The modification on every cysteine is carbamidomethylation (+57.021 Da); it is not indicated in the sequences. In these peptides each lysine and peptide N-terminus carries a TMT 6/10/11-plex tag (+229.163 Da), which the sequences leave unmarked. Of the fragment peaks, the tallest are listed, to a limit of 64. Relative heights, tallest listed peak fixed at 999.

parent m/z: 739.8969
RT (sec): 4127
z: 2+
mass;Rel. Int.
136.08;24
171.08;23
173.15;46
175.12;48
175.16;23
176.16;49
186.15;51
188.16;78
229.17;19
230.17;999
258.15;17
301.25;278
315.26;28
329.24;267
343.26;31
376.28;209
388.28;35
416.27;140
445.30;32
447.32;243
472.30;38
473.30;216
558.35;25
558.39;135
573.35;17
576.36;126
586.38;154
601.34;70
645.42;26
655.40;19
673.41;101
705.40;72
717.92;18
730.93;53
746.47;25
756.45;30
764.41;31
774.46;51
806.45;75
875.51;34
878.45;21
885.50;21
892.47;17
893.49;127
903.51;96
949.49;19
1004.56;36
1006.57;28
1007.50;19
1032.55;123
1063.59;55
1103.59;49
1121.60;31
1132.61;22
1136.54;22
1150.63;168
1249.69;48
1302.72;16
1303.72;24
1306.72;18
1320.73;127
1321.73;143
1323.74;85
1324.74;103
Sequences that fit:
1) LEEYQGNLQR (confidence 90%)
Modified residues: only the fixed ones
Molecular formula: C61[13C]4H104N17[15N]O21
Calculated monoisotopic mass: 1477.7728 Da
Error: +4.4 ppm
Share of listed intensity explained: 26%
Bonds covered: 7 of 9
Source protein: ATP-dependent protease subunit HslV (hslV, B8FRG9)
Order taken from the database: N7-Q9
Peak assignments: tag ion 230.17 | b3 601.34 | y1 175.12 | b2 472.30 | b1 343.26 | b4 764.41 | a1 315.26 | immonium Y 136.08 | y9 1136.54 | y7 878.45 | b6 949.49 | y8 1007.50 | a3 573.35 | b5 892.47
Probable co-eluting peptide: VSGLSTEEAK, 2+, precursor 739.93. Ions: y1 376.28 | b2 416.27 | y2 447.32 | b3 473.30 | y3 576.36 | b4 586.38 | b5 673.41 | y4 705.40 | b6 774.46 | y5 806.45 | y6 893.49 | b7 903.51 | y7 1006.57 | b8 1032.55 | y8 1063.59 | b9 1103.59 | y9 1150.63

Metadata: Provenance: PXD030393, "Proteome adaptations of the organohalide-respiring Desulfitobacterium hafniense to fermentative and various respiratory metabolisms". Organism(s): Desulfitobacterium hafniense DCB-2. The sample: strain: DCB-2; material: cells; extract: OFF-Gel peptide fraction; fraction: 02. The digestion used trypsin. These are HCD spectra acquired on Orbitrap Fusion Lumos.